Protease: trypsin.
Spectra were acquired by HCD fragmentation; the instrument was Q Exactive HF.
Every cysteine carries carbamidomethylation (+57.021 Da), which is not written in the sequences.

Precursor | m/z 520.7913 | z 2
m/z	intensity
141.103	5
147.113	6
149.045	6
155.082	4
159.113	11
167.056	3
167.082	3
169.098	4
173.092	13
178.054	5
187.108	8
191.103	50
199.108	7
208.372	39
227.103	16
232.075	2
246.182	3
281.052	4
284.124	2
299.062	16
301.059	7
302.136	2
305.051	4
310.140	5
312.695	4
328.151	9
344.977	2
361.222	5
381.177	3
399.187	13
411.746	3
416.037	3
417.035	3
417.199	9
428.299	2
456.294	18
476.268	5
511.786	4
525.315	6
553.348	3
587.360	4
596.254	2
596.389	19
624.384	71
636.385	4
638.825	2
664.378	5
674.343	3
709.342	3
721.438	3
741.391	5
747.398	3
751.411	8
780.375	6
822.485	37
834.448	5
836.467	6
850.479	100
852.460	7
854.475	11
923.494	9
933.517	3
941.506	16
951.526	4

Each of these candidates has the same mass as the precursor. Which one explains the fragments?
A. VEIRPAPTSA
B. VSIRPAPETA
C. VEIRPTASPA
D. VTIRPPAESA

B fits best. How many b and y ions match? 3 for A, 15 for B, 5 for C and 3 for D.

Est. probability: 0.99
Fragment assignments: b8 850.479 | b6 624.384 | y2 191.103 | a8 822.485 | a6 596.389 | b4 456.294 | PE internal 227.103 | y9 941.506 | y2-H2O 173.092 | y4-H2O 399.187 | y8 854.475 | a2 159.113 | y9-H2O 923.494 | y4 417.199 | PET internal 328.151 | b2 187.108 | PE-CO internal 199.108 | y8-H2O 836.467 | b7(2+) 361.222 | PET-H2O internal 310.140 | y7 741.391 | b9(2+) 476.268 | b2-H2O 169.098 | b6(2+) 312.695 | b9 951.526 | prec-H2O(2+) 511.786 | b7 721.438 | b9-H2O 933.517 | b5 553.348 | y3-H2O 302.136 | a4 428.299